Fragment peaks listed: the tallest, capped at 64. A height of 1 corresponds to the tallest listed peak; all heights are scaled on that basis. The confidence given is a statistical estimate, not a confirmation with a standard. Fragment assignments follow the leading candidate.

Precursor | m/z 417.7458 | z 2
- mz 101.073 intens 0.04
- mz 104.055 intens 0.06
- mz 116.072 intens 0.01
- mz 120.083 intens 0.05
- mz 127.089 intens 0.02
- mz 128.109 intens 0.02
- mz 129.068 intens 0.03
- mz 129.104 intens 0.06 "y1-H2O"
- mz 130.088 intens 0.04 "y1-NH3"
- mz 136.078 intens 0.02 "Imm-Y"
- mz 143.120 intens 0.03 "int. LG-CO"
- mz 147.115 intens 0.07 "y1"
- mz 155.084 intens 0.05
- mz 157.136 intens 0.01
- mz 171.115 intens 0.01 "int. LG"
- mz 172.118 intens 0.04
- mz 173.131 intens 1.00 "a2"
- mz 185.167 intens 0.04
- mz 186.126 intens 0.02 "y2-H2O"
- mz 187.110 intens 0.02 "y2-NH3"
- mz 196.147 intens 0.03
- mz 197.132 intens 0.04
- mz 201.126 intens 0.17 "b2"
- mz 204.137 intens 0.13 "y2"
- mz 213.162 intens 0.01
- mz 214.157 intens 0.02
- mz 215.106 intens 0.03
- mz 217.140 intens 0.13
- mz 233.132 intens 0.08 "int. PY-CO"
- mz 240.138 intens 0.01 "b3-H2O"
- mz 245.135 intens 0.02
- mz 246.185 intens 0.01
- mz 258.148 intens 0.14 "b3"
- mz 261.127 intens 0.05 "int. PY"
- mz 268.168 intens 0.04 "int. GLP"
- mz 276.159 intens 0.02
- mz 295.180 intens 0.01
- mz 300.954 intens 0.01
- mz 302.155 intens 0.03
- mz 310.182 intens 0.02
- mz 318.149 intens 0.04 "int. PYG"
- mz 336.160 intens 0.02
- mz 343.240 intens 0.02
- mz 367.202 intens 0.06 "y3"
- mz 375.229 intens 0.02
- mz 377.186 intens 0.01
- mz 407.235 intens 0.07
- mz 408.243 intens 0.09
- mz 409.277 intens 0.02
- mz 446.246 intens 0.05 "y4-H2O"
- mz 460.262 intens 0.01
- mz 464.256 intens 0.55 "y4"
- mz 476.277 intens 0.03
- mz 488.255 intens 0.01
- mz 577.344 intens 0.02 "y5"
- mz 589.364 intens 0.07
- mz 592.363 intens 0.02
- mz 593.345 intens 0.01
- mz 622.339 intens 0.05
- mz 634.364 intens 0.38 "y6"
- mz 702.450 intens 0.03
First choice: SLGLPYGK [99%]
Chemical formula: C39H63N9O11
Calculated mass: 833.4647 Da
Mass error: +14.8 ppm
Matched intensity: 71%
Cleavages seen: 6 of 7
Protein's organism: Carnobacterium divergens
Neutral mass: 833.477 Da
Order not shown by the fragments: S1-L2

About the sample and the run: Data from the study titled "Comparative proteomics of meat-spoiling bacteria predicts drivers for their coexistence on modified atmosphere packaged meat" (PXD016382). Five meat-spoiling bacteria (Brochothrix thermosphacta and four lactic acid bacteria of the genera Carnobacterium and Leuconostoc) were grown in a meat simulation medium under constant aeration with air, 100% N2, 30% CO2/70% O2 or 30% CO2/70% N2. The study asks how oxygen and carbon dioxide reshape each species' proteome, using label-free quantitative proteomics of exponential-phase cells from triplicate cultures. Conditions of this sample: material: bacterial cells; medium: meat simulation medium; time: exponential growth phase. enzyme=trypsin. Instrument used: Q Exactive HF-X. Fragmentation used: HCD.